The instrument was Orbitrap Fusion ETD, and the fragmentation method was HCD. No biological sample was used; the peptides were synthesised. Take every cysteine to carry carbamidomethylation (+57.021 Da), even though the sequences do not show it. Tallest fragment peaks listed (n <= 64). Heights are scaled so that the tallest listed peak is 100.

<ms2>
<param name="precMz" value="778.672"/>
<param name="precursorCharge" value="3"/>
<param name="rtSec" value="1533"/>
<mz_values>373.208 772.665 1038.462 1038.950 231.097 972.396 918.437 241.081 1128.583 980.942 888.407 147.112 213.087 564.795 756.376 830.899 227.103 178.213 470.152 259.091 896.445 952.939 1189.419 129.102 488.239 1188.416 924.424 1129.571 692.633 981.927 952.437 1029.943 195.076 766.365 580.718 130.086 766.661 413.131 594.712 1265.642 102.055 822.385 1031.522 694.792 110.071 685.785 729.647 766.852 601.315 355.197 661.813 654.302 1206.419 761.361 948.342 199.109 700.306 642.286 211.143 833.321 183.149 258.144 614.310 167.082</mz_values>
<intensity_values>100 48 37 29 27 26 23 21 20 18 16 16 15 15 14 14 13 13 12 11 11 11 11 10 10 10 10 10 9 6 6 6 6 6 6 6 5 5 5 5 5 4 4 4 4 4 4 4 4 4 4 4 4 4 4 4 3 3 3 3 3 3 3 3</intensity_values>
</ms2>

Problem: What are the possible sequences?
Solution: EEDGGADEHEHPLTSELDPEK [confident]

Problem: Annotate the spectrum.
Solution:
  102.06 a1
  110.07 imm. H
  129.10 y1-H2O
  130.09 y1-NH3
  147.11 y1
  183.15 internal PL-CO
  199.11 internal PE-CO
  211.14 internal PL
  213.09 internal DP
  227.10 internal PE
  231.10 a2
  241.08 b2-H2O
  258.14 y2-H2O
  259.09 b2
  355.20 y3-H2O
  373.21 y3
  413.13 b4-H2O
  470.15 b5-H2O
  488.24 y4
  564.80 y10^2
  594.71 b11-H2O^2
  601.32 y5
  654.30 y18^3
  692.63 y19^3
  766.37 y13^2
  772.67 precursor-H2O^3
  822.39 y14-NH3^2
  830.90 y14^2
  888.41 y15^2
  918.44 y8
  952.44 y17^2
  952.94 y17^2 M+1
  972.40 b18-H2O^2
  980.94 y18^2
  1029.94 b19^2
  1031.52 y9
  1038.46 y19^2
  1038.95 y19^2 M+1
  1128.58 y10
  1129.57 y10 M+1
  1188.42 b11-H2O
  1189.42 b11-H2O M+1
  1206.42 b11
  1265.64 y11